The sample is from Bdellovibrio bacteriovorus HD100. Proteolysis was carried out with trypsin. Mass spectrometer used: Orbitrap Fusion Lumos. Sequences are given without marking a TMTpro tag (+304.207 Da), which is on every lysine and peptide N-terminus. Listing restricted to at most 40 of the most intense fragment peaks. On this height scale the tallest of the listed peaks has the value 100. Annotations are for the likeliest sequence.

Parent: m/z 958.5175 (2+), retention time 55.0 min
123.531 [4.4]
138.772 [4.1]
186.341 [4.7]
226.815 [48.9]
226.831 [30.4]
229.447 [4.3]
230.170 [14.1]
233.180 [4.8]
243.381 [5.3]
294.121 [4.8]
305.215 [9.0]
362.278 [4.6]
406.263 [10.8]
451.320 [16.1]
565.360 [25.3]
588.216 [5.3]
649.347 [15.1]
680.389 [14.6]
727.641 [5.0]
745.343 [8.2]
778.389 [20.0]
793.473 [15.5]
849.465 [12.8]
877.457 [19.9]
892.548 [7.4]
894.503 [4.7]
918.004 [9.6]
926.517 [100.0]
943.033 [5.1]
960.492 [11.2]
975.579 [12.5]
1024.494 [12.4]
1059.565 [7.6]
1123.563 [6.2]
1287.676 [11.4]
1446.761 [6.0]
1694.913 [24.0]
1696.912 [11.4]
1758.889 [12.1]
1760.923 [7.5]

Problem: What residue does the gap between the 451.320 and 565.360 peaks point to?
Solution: The separation is 114.040, consistent with asparagine (N) at residue mass 114.043.

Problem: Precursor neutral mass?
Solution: Taking the proton mass 1.00728 off the m/z and then multiplying by 2 gives 1915.020 Da.

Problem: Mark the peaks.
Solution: 451.320 (y1 +K) | 565.360 (y2 +N) | 680.389 (y3 +D) | 793.473 (y4 +I) | 892.548 (y5 +V) | 406.263 (b1 +T) | 649.347 (b3 +NE) | 778.389 (b4 +E) | 877.457 (b5 +V) | 1024.494 (b6 +M[+15.9949]) | 1123.563 (b7 +V) | 975.579 (y6-CH4SO) | 960.492 (b6-CH4SO) | 1059.565 (b7-CH4SO) | 1287.676 (b9-CH4SO) | 849.465 (a5) | 926.517 (p-CH4SO++) | 305.215 (intact tag)

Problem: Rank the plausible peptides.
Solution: TNEEVM[+15.9949]VIDNK [99%]

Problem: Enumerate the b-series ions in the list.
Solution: b1, b3, b4, b5, b6 and b7.